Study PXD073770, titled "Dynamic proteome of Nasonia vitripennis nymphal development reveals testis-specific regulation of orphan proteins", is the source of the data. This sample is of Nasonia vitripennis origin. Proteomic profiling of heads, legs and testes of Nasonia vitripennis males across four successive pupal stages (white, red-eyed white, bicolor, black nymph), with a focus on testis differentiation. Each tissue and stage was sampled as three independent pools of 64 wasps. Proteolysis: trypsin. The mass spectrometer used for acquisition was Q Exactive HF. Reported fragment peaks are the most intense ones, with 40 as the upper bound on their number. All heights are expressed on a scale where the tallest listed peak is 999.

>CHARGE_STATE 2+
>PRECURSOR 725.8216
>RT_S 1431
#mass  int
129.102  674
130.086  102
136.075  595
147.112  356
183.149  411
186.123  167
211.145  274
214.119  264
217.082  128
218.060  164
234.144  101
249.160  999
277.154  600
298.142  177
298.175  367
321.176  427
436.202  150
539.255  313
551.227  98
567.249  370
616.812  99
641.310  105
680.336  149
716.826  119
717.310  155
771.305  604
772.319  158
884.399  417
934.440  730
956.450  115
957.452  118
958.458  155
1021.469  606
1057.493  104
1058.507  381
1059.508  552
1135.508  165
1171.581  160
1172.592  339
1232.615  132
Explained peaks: 147.112: y1 +K, 234.144: y2 +S, 321.176: y3 +S, 436.202: y4 +D, 551.227: y5 +D, 771.305: y7 +GY, 884.399: y8 +I, 1021.469: y9 +H, 1135.508: y10 +N, 217.082: b2 +DT, 567.249: b5 +VNH, 680.336: b6 +I, 129.102: y1-H2O, 130.086: y1-NH3, 298.142: b3-H2O, 539.255: a5, 716.826: p-H2O^2+, 717.310: p-NH3^2+, 136.075: imm(Y)
Best hit: DTVNHIGYDDSSK, probability 0.90
Mods: none | Molecular formula: C60H91N17O25 | Monoisotopic mass: 1449.6372 Da | Backbone bonds with an ion: 10 of 12